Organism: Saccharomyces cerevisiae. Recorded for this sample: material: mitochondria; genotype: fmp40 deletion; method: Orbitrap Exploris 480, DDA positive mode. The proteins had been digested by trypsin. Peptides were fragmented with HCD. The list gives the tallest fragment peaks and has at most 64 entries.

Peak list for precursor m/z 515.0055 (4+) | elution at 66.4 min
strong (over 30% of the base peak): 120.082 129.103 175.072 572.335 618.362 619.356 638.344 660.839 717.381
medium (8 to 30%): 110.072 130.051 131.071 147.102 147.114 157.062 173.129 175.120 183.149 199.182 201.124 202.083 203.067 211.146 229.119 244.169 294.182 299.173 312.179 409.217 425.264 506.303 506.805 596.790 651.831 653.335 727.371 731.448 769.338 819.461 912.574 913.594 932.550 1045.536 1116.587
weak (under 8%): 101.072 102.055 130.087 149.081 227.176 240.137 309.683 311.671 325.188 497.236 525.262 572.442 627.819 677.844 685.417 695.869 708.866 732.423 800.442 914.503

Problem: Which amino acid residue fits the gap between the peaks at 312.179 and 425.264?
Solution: The residue mass of leucine or isoleucine (L/I) is 113.084, which matches the gap of 113.085.

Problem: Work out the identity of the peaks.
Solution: 110.072 [Imm-H]; 120.082 [Imm-F]; 175.072 [a_2]; 175.120 [y_1]; 203.067 [b_2]; 312.179 [y_2]; 425.264 [y_3]; 572.335 [y_4]; 677.844 [y_11++]; 685.417 [y_5]; 727.371 [y_12++]; 800.442 [y_6]; 914.503 [y_7]; 1045.536 [y_8]; 1116.587 [y_9]

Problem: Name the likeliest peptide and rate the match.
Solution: DSNSSIVTHAMNDIFLHR
P(correct): 99%

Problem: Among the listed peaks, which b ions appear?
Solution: b2.

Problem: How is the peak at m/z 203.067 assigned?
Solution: You are looking at b_2 at m/z 203.067, which corresponds to the first 2 residues (DS), charge 1+.